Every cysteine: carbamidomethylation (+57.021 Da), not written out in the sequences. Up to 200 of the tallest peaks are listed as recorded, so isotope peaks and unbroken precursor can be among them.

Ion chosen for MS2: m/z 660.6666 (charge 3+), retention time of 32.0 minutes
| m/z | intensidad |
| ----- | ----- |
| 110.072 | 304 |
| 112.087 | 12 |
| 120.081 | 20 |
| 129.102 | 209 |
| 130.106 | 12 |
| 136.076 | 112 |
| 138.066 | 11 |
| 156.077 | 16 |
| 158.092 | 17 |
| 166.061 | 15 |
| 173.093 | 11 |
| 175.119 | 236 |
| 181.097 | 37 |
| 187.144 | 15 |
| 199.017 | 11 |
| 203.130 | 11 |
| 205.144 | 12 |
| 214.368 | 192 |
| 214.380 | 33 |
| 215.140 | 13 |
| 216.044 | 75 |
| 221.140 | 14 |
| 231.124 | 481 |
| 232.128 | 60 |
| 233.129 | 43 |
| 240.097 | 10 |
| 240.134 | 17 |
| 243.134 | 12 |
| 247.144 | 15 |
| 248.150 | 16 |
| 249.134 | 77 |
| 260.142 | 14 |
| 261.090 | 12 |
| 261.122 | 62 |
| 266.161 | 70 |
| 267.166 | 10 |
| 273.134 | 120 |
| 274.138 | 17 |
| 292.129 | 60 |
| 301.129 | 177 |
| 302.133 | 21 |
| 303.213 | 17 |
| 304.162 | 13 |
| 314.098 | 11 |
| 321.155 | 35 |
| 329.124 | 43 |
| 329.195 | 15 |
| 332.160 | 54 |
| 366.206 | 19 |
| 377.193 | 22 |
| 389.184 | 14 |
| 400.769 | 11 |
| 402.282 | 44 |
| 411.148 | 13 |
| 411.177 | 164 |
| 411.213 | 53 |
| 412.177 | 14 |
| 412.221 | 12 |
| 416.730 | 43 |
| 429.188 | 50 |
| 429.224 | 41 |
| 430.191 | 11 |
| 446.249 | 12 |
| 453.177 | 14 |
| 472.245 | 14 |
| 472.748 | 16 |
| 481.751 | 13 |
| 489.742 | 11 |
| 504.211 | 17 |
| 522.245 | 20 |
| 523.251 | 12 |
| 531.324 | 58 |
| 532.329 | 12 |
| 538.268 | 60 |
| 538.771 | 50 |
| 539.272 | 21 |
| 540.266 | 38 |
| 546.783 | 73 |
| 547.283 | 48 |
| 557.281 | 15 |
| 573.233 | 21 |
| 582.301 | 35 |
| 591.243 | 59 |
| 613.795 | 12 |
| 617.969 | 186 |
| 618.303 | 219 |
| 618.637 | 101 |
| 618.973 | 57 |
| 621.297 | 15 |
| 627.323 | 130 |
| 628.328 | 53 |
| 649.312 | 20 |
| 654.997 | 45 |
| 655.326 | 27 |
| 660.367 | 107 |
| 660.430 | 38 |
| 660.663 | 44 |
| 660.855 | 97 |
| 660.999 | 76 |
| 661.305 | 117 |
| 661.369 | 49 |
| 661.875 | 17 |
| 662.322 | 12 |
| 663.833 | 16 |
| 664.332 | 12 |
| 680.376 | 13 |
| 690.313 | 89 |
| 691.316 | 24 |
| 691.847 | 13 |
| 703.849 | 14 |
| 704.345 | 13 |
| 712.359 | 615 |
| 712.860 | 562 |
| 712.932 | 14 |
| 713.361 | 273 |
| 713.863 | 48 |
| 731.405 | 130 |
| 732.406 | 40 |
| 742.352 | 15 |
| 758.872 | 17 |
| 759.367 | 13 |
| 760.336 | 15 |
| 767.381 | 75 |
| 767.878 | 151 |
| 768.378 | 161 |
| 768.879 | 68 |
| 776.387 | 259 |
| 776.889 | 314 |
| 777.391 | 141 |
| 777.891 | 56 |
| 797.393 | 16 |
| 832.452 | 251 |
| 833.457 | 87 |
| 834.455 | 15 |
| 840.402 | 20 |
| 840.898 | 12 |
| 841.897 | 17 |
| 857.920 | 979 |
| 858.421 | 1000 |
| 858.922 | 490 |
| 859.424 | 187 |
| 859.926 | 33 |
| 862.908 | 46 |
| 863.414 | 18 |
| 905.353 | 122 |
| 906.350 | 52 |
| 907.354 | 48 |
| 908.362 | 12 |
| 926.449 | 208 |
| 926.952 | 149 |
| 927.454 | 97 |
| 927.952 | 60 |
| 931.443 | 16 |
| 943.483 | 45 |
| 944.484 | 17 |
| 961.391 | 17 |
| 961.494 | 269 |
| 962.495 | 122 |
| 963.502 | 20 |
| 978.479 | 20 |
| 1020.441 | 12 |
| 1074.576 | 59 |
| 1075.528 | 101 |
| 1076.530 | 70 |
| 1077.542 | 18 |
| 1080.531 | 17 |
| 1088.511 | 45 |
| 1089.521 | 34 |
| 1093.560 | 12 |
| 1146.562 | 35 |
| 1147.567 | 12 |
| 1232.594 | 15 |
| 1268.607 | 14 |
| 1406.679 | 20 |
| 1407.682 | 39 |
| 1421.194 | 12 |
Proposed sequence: KHYQPYAPPRDFAAYR
ID confidence: 99%
Modified residues: none
Theoretical neutral mass: 1978.9802 Da
Mass error: -1.1 ppm
Backbone bonds with an ion: 10 of 15
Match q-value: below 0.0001
Protein: T-cell-specific surface glycoprotein CD28 (CD28, P10747)
Location: 204-219
Order not fixed by the main ion series: P8-R10, F12-Y15
Marked peaks:
110.072	immonium H
112.087	immonium R-NH3
120.081	immonium F
136.076	immonium Y
158.092	y1-NH3
175.119	y1
233.129	internal-PY-CO
248.150	b2-H2O
249.134	b2-NH3
261.122	internal-PY
266.161	b2
267.166	b2 isotope
273.134	internal-HY-CO
274.138	internal-HY-CO isotope
292.129	internal-YQ
301.129	internal-HY
302.133	internal-HY isotope
321.155	y2-NH3
332.160	internal-PYA
411.213	b3-H2O
412.221	b3-H2O isotope
429.188	internal-HYQ
429.224	b3
430.191	internal-HYQ isotope
489.742	y8-NH3++
538.268	y9-NH3++
538.771	y9-NH3++ isotope
539.272	y9-NH3++ 2nd isotope
546.783	y9++
547.283	y9++ isotope
557.281	b4
582.301	y10++
617.969	y15+++
618.303	y15+++ isotope
618.637	y15+++ 2nd isotope
618.973	y15+++ 3rd isotope
627.323	y5
628.328	y5 isotope
654.997	precursor-NH3+++
655.326	precursor-NH3+++ isotope
660.663	precursor+++
660.999	precursor+++ isotope
663.833	y11++
664.332	y11++ isotope
703.849	y12-NH3++
704.345	y12-NH3++ isotope
712.359	y12++
712.860	y12++ isotope
713.361	y12++ 2nd isotope
713.863	y12++ 3rd isotope
742.352	y6
767.381	y13-H2O++
767.878	y13-NH3++
768.378	y13-NH3++ isotope
768.879	y13-NH3++ 2nd isotope
776.387	y13++
776.889	y13++ isotope
777.391	y13++ 2nd isotope
777.891	y13++ 3rd isotope
857.920	y14++
858.421	y14++ isotope
858.922	y14++ 2nd isotope
859.424	y14++ 3rd isotope
926.449	y15++
926.952	y15++ isotope
927.454	y15++ 2nd isotope
927.952	y15++ 3rd isotope
978.479	y8-NH3
1075.528	y9-NH3
1076.530	y9-NH3 isotope
1077.542	y9-NH3 2nd isotope
1146.562	y10-NH3
1147.567	y10-NH3 isotope
1406.679	y12-NH3
Likely also present: KMEDSVGCLETAEEVKR, 3+, precursor 660.98. Ions: b2 260.142, y2 303.213, b3 389.184, y3 402.282, b4 504.211, y4 531.324, b5 591.243, y5 660.367, b6 690.313, y6 731.405, y7 832.452, y8 961.494, b9 1020.441, y9 1074.576

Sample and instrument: Sample details: material: SDS-PAGE gel band of immunoprecipitate; treatment: immunoprecipitation with monoclonal antibody; extract: antibody pull-down, in-gel digest. Proteins were cut into peptides with trypsin. Frag. method: HCD.